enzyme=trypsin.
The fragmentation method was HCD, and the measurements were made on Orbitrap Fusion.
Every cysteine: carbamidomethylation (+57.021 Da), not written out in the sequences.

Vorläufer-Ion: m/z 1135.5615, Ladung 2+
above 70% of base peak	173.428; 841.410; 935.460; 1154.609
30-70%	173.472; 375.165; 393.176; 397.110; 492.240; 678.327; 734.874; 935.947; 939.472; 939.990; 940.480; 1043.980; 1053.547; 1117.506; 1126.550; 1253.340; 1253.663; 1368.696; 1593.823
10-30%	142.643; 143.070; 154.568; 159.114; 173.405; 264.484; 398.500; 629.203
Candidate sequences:
1. YTQVWSHDVTIVANSTEASR[Label:13C(6)] | 0.90
Mods: a heavy SILAC label on R20
Calculated mass: 2269.1071 Da
Precursor mass error: +0.6 ppm
Matched intensity: 50%
Interpreted peaks: 375.165 = b3-H2O+, 393.176 = b3+, 492.240 = b4+, 678.327 = b5+, 841.410 = y8+, 939.472 = y17++, 940.480 = y9+, 1053.547 = y10+, 1126.550 = p-H2O++, 1154.609 = y11+, 1253.663 = y12+, 1368.696 = y13+